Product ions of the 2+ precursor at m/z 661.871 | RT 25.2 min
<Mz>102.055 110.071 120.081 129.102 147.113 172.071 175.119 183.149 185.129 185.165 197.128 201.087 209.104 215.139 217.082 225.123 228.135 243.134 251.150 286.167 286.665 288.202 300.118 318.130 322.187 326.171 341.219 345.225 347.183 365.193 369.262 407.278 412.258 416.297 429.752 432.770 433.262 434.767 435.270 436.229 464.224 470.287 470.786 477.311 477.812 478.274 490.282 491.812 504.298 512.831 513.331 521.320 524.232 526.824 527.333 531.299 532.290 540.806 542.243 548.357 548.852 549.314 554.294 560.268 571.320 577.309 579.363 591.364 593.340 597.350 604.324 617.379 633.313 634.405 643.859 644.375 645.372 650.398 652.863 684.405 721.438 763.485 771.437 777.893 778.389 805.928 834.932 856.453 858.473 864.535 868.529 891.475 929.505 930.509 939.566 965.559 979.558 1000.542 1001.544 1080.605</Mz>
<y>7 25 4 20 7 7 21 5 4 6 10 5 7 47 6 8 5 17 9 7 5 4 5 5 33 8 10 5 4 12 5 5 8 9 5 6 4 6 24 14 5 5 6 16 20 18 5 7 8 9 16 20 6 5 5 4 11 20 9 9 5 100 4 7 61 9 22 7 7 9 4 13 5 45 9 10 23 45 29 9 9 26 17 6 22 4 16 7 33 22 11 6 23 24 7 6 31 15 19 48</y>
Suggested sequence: ELTDTLAYKIR
Certainty: 99%
Modifications: none; Formula: C59H99N15O19; Monoisotopic mass: 1321.7242 Da; Backbone bonds with an ion: 10 of 10; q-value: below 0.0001; Protein's organism: Akkermansia muciniphila; Observed mass: 1321.727 Da; Order not shown by the fragments: none
Ions assigned:
- 175.12: y(1)
- 288.20: y(2)
- 416.30: y(3)
- 579.36: y(4)
- 650.40: y(5)
- 763.49: y(6)
- 864.54: y(7)
- 432.77: y(7) 2+
- 979.56: y(8)
- 490.28: y(8) 2+
- 1080.61: y(9)
- 540.81: y(9) 2+
- 597.35: y(10) 2+
- 243.13: b(2)
- 532.29: y(9)-NH3 2+
- 225.12: b(2)-H2O
- 326.17: b(3)-H2O
- 542.24: b(5)-H2O
- 102.06: a(1)
- 215.14: a(2)
- 652.86: precursor-H2O 2+
- 300.12: int. TDT-H2O
- 318.13: int. TDT
Likely also present: IVRIKEEIAASSLPEAVR (3+, m/z 661.05): y(3) 345.23, b(3) 369.26, y(5) 571.32, y(6) 684.41, y(7) 771.44, y(8) 858.47, b(7) 868.53, y(9) 929.51, y(10) 1000.54

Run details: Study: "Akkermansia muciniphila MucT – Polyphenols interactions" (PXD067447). The sample is from Akkermansia muciniphila ATCC BAA-835. The sample: strain: MucT (ATCC BAA-835); material: cells; medium: basal medium; treatment: vehicle control; time: 21 h. The proteins underwent trypsin digestion. Note that the data were acquired on Orbitrap Exploris 480 with HCD fragmentation.